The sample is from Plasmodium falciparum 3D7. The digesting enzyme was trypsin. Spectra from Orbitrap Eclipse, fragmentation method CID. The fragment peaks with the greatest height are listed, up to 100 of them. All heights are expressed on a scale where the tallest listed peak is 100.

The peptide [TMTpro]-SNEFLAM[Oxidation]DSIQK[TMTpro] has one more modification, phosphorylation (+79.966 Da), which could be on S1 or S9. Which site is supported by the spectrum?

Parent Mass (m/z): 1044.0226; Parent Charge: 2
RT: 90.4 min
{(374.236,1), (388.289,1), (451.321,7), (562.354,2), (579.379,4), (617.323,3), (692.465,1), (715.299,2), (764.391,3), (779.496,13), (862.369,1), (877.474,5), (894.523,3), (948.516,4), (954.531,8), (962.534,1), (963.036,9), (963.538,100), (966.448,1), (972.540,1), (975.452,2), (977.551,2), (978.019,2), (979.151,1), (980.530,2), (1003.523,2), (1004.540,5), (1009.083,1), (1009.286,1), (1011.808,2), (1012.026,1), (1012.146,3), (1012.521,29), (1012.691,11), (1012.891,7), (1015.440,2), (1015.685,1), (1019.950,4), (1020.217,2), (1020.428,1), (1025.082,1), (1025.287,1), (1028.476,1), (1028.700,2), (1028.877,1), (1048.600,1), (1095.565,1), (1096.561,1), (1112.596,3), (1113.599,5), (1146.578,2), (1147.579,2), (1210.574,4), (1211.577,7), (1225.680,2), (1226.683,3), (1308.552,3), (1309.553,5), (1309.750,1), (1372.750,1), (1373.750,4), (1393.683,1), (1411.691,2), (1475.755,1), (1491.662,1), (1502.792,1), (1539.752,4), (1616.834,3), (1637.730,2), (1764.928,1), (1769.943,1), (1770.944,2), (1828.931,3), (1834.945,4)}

S1 bears the modification, and the peptide is [TMTpro]-S[Phospho]NEFLAM[Oxidation]DSIQK[TMTpro]. The signal assigned to y4 at 779.496, y5 at 894.523 and y7 at 1112.596 is compatible with S1 and not with S9.

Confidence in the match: very strong
Annotated peaks:
y1	451.321
y2	579.379
y3	692.465
y4	779.496
y5	894.523
y7	1112.596
y8	1225.680
y9	1372.750
b3	715.299
b4	862.369
b5	975.452
b8	1308.552
y2-NH3	562.354
y7-CH4SO	1048.600
b3-H3PO4	617.323
b4-H3PO4	764.391
b5-H3PO4	877.474
b6-H3PO4	948.516
b6-H2O	1028.476
b8-H3PO4	1210.574
p-CH4SO(2+)	1012.026
y8+i	1226.683